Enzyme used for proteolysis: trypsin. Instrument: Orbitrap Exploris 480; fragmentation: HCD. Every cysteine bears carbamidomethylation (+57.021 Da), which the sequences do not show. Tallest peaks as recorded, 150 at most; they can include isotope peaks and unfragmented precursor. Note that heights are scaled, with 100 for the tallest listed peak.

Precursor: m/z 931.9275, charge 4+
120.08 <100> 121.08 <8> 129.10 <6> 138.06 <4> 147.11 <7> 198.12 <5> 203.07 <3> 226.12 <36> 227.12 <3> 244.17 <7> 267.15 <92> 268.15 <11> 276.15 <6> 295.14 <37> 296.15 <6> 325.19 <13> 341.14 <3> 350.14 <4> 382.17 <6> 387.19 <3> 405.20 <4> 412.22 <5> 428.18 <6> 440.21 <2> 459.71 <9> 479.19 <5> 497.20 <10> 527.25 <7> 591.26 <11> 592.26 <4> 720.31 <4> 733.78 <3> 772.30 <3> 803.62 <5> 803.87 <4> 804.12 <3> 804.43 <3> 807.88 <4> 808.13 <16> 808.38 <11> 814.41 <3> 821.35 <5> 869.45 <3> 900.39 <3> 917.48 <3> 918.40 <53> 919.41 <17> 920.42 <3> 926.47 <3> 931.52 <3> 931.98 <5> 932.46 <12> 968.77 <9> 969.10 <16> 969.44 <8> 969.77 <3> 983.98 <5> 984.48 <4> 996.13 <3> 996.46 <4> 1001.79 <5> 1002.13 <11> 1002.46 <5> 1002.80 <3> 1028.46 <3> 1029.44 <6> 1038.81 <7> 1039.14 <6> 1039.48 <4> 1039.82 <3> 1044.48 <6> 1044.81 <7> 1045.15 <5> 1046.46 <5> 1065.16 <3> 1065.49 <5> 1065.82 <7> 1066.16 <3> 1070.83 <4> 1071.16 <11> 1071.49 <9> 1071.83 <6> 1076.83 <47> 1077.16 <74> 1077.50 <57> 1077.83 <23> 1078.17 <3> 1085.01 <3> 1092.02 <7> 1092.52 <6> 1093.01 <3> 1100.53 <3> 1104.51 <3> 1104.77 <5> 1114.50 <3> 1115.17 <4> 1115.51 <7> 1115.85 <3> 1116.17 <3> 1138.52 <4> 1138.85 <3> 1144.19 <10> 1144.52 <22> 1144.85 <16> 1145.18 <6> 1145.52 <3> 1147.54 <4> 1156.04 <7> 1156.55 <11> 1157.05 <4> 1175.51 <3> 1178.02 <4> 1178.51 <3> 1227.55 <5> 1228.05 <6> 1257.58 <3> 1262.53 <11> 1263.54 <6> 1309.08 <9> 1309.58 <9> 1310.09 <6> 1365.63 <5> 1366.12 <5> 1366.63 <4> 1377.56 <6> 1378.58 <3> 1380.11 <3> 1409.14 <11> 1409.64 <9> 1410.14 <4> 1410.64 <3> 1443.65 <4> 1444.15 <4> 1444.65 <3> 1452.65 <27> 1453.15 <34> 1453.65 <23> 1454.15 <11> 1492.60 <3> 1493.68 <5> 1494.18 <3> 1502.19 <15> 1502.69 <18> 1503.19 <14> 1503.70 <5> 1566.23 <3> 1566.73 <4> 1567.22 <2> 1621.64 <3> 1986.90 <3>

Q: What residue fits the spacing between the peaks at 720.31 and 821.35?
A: They sit 101.04 apart, and that matches threonine (T) (residue mass 101.05).

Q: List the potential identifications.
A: FFSDPQVSSLYVQRFSSKEDDSEQPTEGEEEK
Certainty: firm, 99%

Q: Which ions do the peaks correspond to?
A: 147.11 = y1, 276.15 = y2, 405.20 = y3, 591.26 = y5, 720.31 = y6, 821.35 = y7, 918.40 = y8, 459.71 = y8 2+, 1046.46 = y9, 1175.51 = y10, 1262.53 = y11, 1377.56 = y12, 1492.60 = y13, 1621.64 = y14, 1178.02 = y20 2+, 1227.55 = y21 2+, 1309.08 = y22 2+, 1365.63 = y23 2+, 1409.14 = y24 2+, 1502.19 = y26 2+, 1001.79 = y26 3+, 1566.23 = y27 2+, 1044.48 = y27 3+, 1076.83 = y28 3+, 1115.17 = y29 3+, 1144.19 = y30 3+, 295.14 = b2, 382.17 = b3, 497.20 = b4, 1452.65 = b25 2+, 968.77 = b25 3+, 129.10 = y1-H2O, 387.19 = y3-H2O, 900.39 = y8-H2O, 1028.46 = y9-H2O, 1029.44 = y9-NH3, 1493.68 = y26-NH3 2+, 479.19 = b4-H2O, 1443.65 = b25-H2O 2+, 267.15 = a2, 198.12 = int(PQ-CO), 203.07 = int(SD), 226.12 = int(PQ), 325.19 = int(PQV), 341.14 = int(DPQ), 350.14 = int(FSD), 412.22 = int(PQVS), 428.18 = int(SDPQ), 440.21 = int(DPQV), 120.08 = imm. F, 121.08 = imm. F M+1, 227.12 = int(PQ) M+1, 268.15 = a2 M+1, 296.15 = b2 M+1, 592.26 = y5 M+1, 919.41 = y8 M+1, 920.42 = y8 M+2, 969.10 = b25 3+ M+1, 969.44 = b25 3+ M+2, 969.77 = b25 3+ M+3, 1002.13 = y26 3+ M+1, 1002.46 = y26 3+ M+2, 1002.80 = y26 3+ M+3, 1044.81 = y27 3+ M+1, 1045.15 = y27 3+ M+2, 1077.16 = y28 3+ M+1, 1077.50 = y28 3+ M+2, 1077.83 = y28 3+ M+3, 1115.51 = y29 3+ M+1, 1115.85 = y29 3+ M+2, 1116.17 = y29 3+ M+3, 1144.52 = y30 3+ M+1, 1144.85 = y30 3+ M+2, 1145.18 = y30 3+ M+3, 1178.51 = y20 2+ M+1, 1228.05 = y21 2+ M+1, 1263.54 = y11 M+1, 1309.58 = y22 2+ M+1, 1310.09 = y22 2+ M+2, 1366.12 = y23 2+ M+1, 1366.63 = y23 2+ M+2, 1409.64 = y24 2+ M+1, 1410.14 = y24 2+ M+2, 1410.64 = y24 2+ M+3, 1444.15 = b25-H2O 2+ M+1, 1444.65 = b25-H2O 2+ M+2, 1453.15 = b25 2+ M+1, 1453.65 = b25 2+ M+2, 1454.15 = b25 2+ M+3, 1494.18 = y26-NH3 2+ M+1, 1502.69 = y26 2+ M+1, 1503.19 = y26 2+ M+2, 1503.70 = y26 2+ M+3, 1566.73 = y27 2+ M+1, 1567.22 = y27 2+ M+2

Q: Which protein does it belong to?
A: Dynein heavy chain, cytoplasmic (LOC113503403, A0A7E5WLB6), residues 63 to 94.

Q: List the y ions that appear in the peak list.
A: y1, y2, y3, y5, y6, y7, y8, y9, y10, y11, y12, y13, y14, y20, y21, y22, y23, y24, y26, y27, y28, y29 and y30.

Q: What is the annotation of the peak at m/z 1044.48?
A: m/z 1044.48 represents y27 3+, namely the last 27 residues (QVSSLYVQRFSSKEDDSEQPTEGEEEK), charge 3+.

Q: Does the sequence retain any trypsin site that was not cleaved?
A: n = 2; after R14 and K18.